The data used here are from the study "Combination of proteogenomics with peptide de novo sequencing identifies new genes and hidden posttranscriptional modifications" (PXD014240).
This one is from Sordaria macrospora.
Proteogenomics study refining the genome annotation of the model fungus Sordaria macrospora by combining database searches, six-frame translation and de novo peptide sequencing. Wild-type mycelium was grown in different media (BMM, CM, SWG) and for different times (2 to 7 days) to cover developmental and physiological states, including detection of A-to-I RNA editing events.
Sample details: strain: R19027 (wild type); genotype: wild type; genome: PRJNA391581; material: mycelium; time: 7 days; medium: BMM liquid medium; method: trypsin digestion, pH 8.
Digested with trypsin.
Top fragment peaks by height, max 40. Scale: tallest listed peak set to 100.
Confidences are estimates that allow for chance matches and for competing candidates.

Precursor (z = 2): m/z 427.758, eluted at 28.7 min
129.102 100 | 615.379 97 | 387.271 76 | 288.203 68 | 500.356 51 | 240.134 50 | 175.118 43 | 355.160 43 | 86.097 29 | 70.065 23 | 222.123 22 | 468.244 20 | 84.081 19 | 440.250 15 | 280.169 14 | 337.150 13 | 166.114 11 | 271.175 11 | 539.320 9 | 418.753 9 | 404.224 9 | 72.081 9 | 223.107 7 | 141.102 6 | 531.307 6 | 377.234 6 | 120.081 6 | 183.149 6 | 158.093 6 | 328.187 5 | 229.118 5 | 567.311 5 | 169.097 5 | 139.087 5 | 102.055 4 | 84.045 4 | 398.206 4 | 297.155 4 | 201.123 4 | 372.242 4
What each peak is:
175.118 y1
288.203 y2
387.271 y3
615.379 y5
372.242 y6(2+)
240.134 b2
468.244 b4
567.311 b5
158.093 y1-17
271.175 y2-17
222.123 b2-18
223.107 b2-17
84.045 a1
440.250 a4
539.320 a5
418.753 p-18(2+)
201.123 int VE-28
229.118 int VE
328.187 int VEV
72.081 imm(V)
84.081 imm(K-17)
86.097 imm(L/I)
102.055 imm(E)
Possible identities:
* [-17.0265]-QKVEVLR | 0.75
* anything else | 0.25
Measured neutral mass: 853.501 Da